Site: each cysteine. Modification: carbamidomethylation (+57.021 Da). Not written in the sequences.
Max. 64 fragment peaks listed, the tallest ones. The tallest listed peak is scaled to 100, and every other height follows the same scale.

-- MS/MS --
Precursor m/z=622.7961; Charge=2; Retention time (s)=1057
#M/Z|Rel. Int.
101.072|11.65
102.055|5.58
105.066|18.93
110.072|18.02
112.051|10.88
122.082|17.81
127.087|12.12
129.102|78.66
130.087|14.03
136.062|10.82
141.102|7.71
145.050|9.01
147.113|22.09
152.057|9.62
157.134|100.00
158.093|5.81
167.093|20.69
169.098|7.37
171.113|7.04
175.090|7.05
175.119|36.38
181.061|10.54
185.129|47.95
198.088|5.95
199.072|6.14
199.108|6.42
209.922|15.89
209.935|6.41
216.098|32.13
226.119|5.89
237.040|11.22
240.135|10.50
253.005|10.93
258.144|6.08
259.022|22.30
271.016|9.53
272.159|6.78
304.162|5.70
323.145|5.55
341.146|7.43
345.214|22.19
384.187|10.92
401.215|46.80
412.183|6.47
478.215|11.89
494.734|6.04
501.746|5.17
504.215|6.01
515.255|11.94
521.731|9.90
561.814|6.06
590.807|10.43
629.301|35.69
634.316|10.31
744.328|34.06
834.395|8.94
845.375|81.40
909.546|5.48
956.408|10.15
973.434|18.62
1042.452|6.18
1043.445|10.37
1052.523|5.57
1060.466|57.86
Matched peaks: 175.119 = y1, 304.162 = y2, 401.215 = y3, 515.255 = y4, 629.301 = y5, 744.328 = y6, 845.375 = y7, 973.434 = y8, 1060.466 = y9, 185.129 = b2, 272.159 = b3, 158.093 = y1-NH3, 384.187 = y3-NH3, 956.408 = y8-NH3, 478.215 = y8-H2O^2, 1042.452 = y9-H2O, 1043.445 = y9-NH3, 521.731 = y9-H2O^2, 157.134 = a2, 198.088 = int SQ-H2O, 216.098 = int SQ, 341.146 = int NPE, 101.072 = imm. Q, 102.055 = imm. E
Interpretation: ALSQTDNNPER (0.99)
Elemental formula: C49H81N17O21 | Calculated mass: 1243.5793 Da | Backbone bonds with an ion: 9 of 10 | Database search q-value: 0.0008 | Observed mass: 1243.578 Da

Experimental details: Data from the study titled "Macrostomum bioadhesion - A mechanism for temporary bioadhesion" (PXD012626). Species: Macrostomum lignano. The sample: strain: DV1. Cleavage enzyme: trypsin. Which instrument and fragmentation? Q Exactive and HCD.